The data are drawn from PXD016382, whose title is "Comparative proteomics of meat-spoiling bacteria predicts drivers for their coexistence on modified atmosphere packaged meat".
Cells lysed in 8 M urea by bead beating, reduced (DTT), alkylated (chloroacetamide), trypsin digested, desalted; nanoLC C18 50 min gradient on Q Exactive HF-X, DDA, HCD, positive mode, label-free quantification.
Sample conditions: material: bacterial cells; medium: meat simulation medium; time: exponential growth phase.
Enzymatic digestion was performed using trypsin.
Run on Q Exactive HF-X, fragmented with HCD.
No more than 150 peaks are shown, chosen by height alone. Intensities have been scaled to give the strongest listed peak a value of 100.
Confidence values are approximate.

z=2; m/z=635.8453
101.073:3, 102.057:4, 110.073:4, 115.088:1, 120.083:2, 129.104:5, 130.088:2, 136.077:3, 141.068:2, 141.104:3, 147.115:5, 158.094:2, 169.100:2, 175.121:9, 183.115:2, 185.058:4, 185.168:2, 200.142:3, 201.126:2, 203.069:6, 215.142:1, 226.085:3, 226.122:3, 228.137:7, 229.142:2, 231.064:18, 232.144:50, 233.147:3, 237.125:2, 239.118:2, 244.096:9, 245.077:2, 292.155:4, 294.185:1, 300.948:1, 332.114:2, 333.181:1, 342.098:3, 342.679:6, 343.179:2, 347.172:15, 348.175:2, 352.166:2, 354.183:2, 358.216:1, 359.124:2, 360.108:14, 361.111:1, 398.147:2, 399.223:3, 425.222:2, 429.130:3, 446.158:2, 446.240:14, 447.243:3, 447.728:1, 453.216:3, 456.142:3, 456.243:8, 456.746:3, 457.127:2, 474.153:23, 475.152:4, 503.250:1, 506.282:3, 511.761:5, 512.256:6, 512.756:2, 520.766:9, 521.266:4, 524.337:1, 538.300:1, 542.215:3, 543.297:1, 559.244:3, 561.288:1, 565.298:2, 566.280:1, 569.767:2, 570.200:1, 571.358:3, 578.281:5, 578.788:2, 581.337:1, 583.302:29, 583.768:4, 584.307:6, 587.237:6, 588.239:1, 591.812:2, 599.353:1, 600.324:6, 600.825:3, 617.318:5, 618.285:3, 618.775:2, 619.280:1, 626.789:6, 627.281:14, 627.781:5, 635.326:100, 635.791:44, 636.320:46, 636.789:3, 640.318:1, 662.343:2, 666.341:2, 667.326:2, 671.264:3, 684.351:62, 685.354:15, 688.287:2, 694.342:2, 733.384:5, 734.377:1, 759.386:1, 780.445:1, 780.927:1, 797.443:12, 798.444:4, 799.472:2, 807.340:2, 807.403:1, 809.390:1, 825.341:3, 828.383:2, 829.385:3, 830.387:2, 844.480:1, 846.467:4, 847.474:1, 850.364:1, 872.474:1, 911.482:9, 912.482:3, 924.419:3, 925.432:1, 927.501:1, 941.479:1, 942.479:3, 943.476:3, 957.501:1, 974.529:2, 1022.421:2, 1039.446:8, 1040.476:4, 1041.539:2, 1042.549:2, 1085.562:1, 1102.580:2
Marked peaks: Imm-Q = 101.073, Imm-E = 102.057, y1-H2O = 129.104, y1-NH3 = 130.088, a2 = 141.104, y1 = 147.115, b2 = 169.100, y3 = 333.181, b4 = 425.222, b5 = 538.300, y11-NH3 2+ = 591.812, y11 2+ = 600.324, y11 2+ 13C = 600.825, y6 = 662.343, y7 = 733.384, b8-H2O = 807.403, y8 = 846.467, y8 13C = 847.474, y9-NH3 = 957.501, y9 = 974.529, y10-NH3 = 1085.562, y10 = 1102.580
ID: APQQIATDLGEK (prob. 90%)
Modifications: none | Chemical formula: C54H91N15O20 | Precursor mass error: +15.4 ppm | Share of listed intensity explained: 7% | Backbone bonds with an ion: 8 of 11 | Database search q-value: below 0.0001